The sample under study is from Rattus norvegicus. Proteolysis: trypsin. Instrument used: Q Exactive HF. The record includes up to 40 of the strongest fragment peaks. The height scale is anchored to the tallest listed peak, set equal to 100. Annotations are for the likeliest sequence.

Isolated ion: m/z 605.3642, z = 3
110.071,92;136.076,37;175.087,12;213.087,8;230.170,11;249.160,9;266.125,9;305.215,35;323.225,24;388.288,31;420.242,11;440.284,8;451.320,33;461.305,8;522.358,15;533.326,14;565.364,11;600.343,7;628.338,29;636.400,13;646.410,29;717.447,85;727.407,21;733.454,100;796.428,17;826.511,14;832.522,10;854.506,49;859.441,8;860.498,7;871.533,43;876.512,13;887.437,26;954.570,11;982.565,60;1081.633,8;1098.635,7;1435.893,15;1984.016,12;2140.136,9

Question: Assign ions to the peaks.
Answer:
451.320: y1 +K[TMTpro]
522.358: y2 +A
636.400: y3 +N
733.454: y4 +P
832.522: y5 +V
420.242: b1 +[TMTpro]-D
533.326: b2 +I
646.410: b3 +L
717.447: b4 +A
854.506: b5 +H
982.565: b6 +Q
1081.633: b7 +V
826.511: a5
954.570: a6
266.125: internal HQ
110.071: H immonium
305.215: tag ion

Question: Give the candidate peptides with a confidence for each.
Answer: [TMTpro]-DILAHQVPNAK[TMTpro]
Assignment confidence: 0.99

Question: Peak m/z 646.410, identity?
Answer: The peak at m/z 646.410 is the ion b3, which here means the first 3 residues (DIL), charge 1+.

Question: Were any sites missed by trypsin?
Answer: There are none.

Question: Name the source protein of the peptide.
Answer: Ribosome biogenesis protein NOP53 (Nop53, Q6QLN3), residues 133 to 143 (not unique: other genes encoding it, 1).

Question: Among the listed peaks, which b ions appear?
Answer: b1, b2, b3, b4, b5, b6 and b7.